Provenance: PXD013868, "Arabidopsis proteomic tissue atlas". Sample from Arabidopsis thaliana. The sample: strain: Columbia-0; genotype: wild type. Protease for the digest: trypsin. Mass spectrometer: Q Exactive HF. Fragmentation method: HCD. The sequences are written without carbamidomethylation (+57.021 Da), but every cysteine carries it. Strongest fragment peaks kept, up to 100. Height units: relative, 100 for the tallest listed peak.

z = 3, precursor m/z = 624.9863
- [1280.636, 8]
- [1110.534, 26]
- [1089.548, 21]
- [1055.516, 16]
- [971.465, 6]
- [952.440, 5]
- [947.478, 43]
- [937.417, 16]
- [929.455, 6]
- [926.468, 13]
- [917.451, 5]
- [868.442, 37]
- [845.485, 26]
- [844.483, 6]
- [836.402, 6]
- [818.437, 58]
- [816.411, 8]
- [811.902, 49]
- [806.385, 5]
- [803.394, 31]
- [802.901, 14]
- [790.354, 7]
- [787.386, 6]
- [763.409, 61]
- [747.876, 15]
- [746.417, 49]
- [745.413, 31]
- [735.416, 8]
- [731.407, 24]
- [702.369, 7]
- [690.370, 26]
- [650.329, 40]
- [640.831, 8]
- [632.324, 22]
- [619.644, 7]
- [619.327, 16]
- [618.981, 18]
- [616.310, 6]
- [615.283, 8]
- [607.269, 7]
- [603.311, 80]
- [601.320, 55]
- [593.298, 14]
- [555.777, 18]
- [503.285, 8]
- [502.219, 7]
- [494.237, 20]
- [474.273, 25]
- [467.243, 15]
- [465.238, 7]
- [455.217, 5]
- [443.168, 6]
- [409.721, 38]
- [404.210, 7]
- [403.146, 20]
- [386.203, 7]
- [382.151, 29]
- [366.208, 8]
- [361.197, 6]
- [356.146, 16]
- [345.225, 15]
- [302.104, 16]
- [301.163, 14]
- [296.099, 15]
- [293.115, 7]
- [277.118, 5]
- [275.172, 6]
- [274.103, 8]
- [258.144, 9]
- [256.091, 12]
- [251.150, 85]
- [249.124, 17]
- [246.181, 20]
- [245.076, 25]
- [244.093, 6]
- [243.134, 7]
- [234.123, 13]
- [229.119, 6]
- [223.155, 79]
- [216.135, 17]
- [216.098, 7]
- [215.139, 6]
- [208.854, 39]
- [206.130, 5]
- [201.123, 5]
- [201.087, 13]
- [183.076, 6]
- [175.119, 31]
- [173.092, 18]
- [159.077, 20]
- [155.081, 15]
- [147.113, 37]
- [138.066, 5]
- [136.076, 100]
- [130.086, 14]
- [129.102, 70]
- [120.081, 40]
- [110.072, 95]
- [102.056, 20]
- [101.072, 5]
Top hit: HLQDVGLYESKEEAVR
Probability correct: 99%
Modifications: none
Molecular formula: C81H129N23O28
Calculated monoisotopic mass: 1871.9377 Da
Mass error: -0.4 ppm
Share of listed intensity explained: 61%
Cleavages seen: 14 of 15
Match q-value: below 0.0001
Measured neutral mass: 1871.937 Da
Peak labels: 101.072 immonium Q; 102.056 immonium E; 110.072 immonium H; 136.076 immonium Y; 173.092 int EA-CO; 175.119 y1; 183.076 int EA-H2O; 201.087 int EA; 216.098 int QD-CO; 216.135 int SK; 223.155 a2; 244.093 int QD; 251.150 b2; 258.144 int KE; 293.115 int YE; 345.225 y3; 361.197 b3-H2O; 366.208 y6^2+; 409.721 y7^2+; 465.238 y8-H2O^2+; 474.273 y4; 494.237 b4; 555.777 y9^2+; 593.298 b5; 603.311 y5; 618.981 precursor-H2O^3+; 632.324 b6-H2O; 640.831 y11^2+; 650.329 b6; 690.370 y12^2+; 731.407 y6; 735.416 a7; 745.413 b7-H2O; 747.876 y13^2+; 763.409 b7; 802.901 y14-H2O^2+; 803.394 y14-NH3^2+; 811.902 y14^2+; 818.437 y7; 868.442 y15^2+; 926.468 b8; 929.455 y8-H2O; 947.478 y8; 1055.516 b9; 1110.534 y9; 1280.636 y11
Likely also present: ASDEVLEVEQK/2 at m/z 623.81, with 147.113 y1; 159.077 b2; 274.103 b3; 275.172 y2; 403.146 b4; 502.219 b5; 503.285 y4; 844.483 y7